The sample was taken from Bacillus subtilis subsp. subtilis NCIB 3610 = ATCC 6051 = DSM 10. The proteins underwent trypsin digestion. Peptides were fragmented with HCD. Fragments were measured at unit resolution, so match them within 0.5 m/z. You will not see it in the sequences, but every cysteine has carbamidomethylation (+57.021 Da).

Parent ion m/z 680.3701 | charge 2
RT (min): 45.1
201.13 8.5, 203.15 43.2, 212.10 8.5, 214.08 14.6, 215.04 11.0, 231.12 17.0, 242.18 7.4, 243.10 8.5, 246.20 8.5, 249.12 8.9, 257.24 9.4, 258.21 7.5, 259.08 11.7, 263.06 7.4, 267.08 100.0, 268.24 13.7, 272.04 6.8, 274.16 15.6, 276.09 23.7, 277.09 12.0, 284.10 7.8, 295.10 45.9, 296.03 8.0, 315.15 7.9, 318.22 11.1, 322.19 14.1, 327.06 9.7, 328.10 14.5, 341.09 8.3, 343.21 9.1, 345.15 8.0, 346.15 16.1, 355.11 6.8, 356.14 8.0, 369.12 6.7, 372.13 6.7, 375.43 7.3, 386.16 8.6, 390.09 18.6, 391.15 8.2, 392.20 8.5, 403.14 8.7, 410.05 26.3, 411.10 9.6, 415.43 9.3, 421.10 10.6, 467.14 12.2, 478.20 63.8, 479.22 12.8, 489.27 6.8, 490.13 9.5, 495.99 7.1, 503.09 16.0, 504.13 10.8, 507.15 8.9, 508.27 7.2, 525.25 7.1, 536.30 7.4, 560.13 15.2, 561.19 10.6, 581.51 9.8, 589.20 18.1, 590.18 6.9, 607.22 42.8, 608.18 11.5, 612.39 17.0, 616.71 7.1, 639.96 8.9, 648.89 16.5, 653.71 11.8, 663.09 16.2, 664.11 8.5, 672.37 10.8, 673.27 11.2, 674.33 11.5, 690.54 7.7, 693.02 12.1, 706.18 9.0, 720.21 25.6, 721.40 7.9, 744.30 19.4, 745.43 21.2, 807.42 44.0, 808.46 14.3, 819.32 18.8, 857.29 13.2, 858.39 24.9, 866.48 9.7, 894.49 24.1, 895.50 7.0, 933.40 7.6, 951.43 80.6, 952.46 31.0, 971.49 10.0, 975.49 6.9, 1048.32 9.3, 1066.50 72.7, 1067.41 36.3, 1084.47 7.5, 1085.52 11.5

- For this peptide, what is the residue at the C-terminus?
  Lysine [K].

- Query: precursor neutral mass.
  1358.726 Da; that is (m/z − 1.00728) times 2.

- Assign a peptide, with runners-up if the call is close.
  M[Oxidation]QNLLAIANEVK - 99%

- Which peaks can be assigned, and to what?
  246.20 = y2, 259.08 = b2-NH3, 276.09 = b2, 372.13 = b3-H2O, 375.43 = y3, 390.09 = b3, 489.27 = y4, 503.09 = b4, 560.13 = y5, 607.22 = y11++, 673.27 = y6, 744.30 = y7, 857.29 = y8, 1084.47 = y10